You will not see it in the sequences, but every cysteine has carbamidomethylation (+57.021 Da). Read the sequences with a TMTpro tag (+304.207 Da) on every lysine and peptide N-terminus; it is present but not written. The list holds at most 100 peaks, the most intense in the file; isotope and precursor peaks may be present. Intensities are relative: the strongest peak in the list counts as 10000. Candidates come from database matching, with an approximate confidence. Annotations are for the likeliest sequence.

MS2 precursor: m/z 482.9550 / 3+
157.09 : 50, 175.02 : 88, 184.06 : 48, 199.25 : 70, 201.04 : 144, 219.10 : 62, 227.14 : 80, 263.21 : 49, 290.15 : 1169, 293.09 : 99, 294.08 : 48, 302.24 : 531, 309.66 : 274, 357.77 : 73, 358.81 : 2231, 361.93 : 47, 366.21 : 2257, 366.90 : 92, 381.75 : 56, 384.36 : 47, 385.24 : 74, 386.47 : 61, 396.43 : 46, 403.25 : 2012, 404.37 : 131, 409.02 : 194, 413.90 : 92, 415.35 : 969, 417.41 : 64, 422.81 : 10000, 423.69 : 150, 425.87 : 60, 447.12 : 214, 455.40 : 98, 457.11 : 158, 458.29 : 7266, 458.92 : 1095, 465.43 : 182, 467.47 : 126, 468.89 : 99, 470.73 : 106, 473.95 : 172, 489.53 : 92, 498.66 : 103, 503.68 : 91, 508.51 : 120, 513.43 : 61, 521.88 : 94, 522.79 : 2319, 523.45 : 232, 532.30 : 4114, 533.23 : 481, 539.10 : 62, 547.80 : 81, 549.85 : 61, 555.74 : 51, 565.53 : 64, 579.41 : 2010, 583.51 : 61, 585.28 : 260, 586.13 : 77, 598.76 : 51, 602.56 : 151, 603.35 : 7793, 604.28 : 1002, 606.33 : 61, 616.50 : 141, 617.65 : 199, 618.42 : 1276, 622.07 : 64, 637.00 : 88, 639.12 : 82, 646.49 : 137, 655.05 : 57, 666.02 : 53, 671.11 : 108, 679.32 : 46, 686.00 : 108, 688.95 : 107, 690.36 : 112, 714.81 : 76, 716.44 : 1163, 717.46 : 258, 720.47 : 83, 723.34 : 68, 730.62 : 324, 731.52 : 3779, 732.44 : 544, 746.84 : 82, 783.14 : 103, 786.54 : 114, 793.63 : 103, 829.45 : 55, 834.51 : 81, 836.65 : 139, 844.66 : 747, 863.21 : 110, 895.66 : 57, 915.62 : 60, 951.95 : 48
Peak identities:
- y2, 290.15
- y3, 403.25
- y4, 532.30
- y5, 603.35
- y5(2+), 302.24
- y6, 716.44
- y6(2+), 358.81
- y7(2+), 415.35
- b3, 618.42
- b3(2+), 309.66
- b4, 731.52
- b4(2+), 366.21
- b5, 844.66
- b5(2+), 422.81
- b6(2+), 458.29
- b7(2+), 522.79
- b8(2+), 579.41
- y5-H2O, 585.28
- y3 M+1, 404.37
- y4 M+1, 533.23
- y5-H2O M+1, 586.13
- y5 M+1, 604.28
- y6 M+1, 717.46
- b4 M+1, 732.44
Assignment: ALELIAEIDR, very strong
Modifications: only the fixed ones
Molecular formula: C58[13C]7H112N14[15N]2O20
Calculated monoisotopic mass: 1445.8414 Da
Precursor error: +1.2 ppm
Matched intensity: 86%
Protein match: Superoxide dismutase, Ni (sodN, A0A5P2DQP4)
Position in protein: 114-123
Species: Streptomyces venezuelae
Measured neutral mass: 1445.843 Da

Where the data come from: The analysed material came from Streptomyces venezuelae. Sample details: strain: NRRL B-65442; material: mycelium from agar colonies; time: 5 days; mixed channels: wild type and mtrA deletion, each on MYM agar and R2YE agar; genome: NZ_CP018074.1. The peptides result from digestion with trypsin. Mass spectrometer Orbitrap Eclipse, fragmentation CID. The fragment scans are low resolution (about ±0.5 m/z).